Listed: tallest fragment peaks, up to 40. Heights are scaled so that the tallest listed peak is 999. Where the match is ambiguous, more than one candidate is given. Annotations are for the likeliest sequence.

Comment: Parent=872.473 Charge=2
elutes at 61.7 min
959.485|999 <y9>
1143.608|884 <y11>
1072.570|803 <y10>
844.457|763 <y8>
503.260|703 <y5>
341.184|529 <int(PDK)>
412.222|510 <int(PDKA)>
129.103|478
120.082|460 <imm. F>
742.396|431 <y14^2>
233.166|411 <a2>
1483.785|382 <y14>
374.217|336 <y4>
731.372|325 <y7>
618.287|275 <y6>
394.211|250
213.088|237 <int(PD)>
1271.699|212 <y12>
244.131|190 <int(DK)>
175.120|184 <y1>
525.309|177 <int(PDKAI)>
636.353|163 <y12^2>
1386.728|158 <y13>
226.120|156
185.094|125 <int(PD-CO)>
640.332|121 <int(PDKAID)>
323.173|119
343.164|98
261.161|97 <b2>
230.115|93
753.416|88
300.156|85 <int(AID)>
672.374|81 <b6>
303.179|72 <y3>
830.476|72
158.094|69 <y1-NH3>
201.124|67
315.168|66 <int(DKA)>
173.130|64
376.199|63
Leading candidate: FLPDKAIDLIDEAGAR (confidence 99%)
Formula: C78H126N20O25
Share of listed intensity explained: 86%
Taxon: Mycolicibacterium smegmatis
Measured neutral mass: 1742.931 Da
Order not shown by the fragments: F1-L2, G14-A15

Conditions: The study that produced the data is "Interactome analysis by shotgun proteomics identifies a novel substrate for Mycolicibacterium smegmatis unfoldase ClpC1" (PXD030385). Species: Mycolicibacterium smegmatis MC2 155. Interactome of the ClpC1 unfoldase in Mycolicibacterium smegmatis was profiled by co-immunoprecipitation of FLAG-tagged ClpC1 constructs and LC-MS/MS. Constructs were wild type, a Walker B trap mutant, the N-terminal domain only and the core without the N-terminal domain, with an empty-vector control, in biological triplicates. Sample details: strain: MC2155; treatment: anti-FLAG co-immunoprecipitation. The sample was digested using trypsin. The experiment used Q Exactive as its mass spectrometer.